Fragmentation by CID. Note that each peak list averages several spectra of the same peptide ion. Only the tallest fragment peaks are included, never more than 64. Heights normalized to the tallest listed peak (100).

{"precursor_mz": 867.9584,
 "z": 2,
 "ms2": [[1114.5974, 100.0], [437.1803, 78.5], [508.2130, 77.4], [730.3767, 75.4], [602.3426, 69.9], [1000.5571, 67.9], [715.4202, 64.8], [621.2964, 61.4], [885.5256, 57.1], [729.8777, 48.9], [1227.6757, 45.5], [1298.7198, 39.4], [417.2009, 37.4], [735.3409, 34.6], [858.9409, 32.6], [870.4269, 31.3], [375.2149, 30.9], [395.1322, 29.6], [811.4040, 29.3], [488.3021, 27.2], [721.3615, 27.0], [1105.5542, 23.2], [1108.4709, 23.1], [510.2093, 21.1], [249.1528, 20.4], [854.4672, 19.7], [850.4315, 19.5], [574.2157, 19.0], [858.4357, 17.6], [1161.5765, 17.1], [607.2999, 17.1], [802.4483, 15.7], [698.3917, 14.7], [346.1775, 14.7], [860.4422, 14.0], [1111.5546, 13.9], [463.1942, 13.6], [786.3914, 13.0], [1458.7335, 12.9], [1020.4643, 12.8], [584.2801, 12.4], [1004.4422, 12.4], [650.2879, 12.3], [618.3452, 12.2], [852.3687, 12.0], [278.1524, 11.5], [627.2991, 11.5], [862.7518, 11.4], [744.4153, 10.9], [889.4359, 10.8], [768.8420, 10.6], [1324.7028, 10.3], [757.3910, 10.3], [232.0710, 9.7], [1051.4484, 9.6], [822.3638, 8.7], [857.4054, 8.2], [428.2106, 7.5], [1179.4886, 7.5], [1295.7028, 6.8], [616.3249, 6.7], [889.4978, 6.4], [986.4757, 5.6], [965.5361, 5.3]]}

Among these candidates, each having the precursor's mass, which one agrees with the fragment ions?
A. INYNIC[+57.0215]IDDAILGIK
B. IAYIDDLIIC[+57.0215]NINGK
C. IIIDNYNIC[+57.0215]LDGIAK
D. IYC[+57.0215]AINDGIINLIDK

D
Match counts for b and y ions: 2 for A, 1 for B, 2 for C and 17 for D.

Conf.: 99%
Identified fragments:
232.0710	int(C[+57.0215]A)
249.1528	a2
375.2149	y3
395.1322	int(YC[+57.0215]A)
437.1803	b3
488.3021	y4
508.2130	b4
602.3426	y5
621.2964	b5
698.3917	y6-17
715.4202	y6
721.3615	y13-17^2
729.8777	y13^2
730.3767	y13^2 iso1
735.3409	b6
811.4040	y14^2
858.9409	parent-18^2
885.5256	y8
1000.5571	y9
1020.4643	b9
1114.5974	y10
1227.6757	y11
1298.7198	y12
1458.7335	y13